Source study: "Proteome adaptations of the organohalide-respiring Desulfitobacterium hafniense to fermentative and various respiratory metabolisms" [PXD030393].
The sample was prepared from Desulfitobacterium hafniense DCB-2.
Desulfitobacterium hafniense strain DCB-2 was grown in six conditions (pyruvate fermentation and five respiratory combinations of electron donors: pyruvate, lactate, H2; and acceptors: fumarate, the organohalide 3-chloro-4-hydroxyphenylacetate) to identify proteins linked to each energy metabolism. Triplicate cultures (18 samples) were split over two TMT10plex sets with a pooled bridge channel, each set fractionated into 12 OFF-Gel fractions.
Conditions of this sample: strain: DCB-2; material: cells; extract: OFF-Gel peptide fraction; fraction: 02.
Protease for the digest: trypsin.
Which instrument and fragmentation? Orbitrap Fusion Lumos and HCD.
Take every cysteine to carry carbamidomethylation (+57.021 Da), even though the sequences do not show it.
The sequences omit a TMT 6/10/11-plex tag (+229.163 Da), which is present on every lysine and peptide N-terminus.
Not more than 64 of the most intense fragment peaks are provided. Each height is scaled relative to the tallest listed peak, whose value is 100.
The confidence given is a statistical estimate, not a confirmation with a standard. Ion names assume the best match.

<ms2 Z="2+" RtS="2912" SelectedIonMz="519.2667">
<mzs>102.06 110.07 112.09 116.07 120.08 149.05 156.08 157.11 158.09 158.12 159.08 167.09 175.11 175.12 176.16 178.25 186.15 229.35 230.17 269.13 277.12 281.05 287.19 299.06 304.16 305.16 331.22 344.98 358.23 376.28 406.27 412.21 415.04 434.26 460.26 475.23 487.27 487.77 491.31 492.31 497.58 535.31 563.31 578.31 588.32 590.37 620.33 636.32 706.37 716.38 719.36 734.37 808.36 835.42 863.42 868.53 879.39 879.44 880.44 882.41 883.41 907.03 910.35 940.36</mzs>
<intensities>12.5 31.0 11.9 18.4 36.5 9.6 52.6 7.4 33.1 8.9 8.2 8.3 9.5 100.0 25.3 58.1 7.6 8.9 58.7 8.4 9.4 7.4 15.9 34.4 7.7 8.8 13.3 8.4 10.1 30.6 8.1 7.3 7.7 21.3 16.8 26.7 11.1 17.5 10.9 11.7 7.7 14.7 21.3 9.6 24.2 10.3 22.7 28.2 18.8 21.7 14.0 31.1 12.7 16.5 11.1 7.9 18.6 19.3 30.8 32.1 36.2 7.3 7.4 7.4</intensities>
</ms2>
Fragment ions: [(102.06, "immonium E"), (112.09, "immonium R-17"), (120.08, "immonium F"), (157.11, "y1-18"), (158.09, "y1-17"), (175.12, "y1"), (230.17, "intact tag"), (287.19, "b1"), (304.16, "y2"), (406.27, "a2"), (434.26, "b2"), (475.23, "y4"), (535.31, "a3"), (563.31, "b3"), (620.33, "b4"), (706.37, "a5"), (734.37, "b5"), (835.42, "a6"), (863.42, "b6")]
Peptide matches:
* GFEGNER (confident, 98%)
Modified residues: only the fixed ones | Chemical formula: C41[13C]4H69N12[15N]O15 | Calculated mass: 1036.5141 Da | Precursor error: +4.6 ppm | Share of listed intensity explained: 39% | Backbone bonds with an ion: 6 of 6 | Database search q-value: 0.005 | Source protein: O-antigen polymerase (Dhaf_4478, B8FWI1) | Position in protein: 451-457 | Taxon: Desulfitobacterium hafniense | Observed mass: 1036.519 Da | Specificity: one end was not made by the enzyme